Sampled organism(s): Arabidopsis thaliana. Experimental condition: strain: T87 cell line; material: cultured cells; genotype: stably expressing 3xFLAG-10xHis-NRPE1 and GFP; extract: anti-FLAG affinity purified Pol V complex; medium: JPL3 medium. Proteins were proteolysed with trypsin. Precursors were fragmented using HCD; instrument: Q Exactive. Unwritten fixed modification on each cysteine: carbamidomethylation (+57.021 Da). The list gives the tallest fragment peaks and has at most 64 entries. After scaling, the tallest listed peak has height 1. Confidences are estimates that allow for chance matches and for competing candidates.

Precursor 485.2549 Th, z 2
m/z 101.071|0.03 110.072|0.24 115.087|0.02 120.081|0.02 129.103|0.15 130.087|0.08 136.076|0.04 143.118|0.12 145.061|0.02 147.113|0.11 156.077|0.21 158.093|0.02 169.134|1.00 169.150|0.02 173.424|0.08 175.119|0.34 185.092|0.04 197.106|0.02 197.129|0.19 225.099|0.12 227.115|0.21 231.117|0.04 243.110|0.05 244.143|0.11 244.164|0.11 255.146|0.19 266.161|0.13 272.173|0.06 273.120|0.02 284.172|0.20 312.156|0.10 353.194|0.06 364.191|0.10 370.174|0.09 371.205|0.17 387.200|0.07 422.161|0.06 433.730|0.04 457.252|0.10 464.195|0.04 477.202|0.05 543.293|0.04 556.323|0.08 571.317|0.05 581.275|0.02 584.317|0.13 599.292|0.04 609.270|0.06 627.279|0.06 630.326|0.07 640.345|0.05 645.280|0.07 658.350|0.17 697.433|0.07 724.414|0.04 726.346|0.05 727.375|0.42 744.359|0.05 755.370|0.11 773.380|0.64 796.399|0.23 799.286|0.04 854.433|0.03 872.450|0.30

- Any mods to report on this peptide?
  The answer is no.

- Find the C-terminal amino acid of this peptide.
  K (lysine).

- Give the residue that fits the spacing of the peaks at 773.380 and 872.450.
  The residue mass of valine (V) is 99.068, which matches the gap of 99.070.

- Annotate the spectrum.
  147.113 is y1; 284.172 is y2; 371.205 is y3; 571.317 is y5; 658.350 is y6; 773.380 is y7; 872.450 is y8; 197.129 is b2; 312.156 is b3; 129.103 is y1-H2O; 130.087 is y1-NH3; 266.161 is y2-H2O; 353.194 is y3-H2O; 640.345 is y6-H2O; 755.370 is y7-H2O; 854.433 is y8-H2O; 169.134 is a2; 197.106 is SH-CO internal; 225.099 is SH internal; 110.072 is immonium H

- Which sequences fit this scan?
  1) PVDSSLSHK: 0.99

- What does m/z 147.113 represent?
  The m/z 147.113 peak is y1, meaning the last residue (K), charge 1+.

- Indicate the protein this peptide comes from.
  (thale cress) hypothetical protein (At1g27090, A0A178W3A8), residues 187 to 195 (shared; other genes: 1).

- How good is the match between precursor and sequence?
  We calculate m/z 485.2536, so the error is +2.6 ppm.

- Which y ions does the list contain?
  y1, y2, y3, y5, y6, y7 and y8.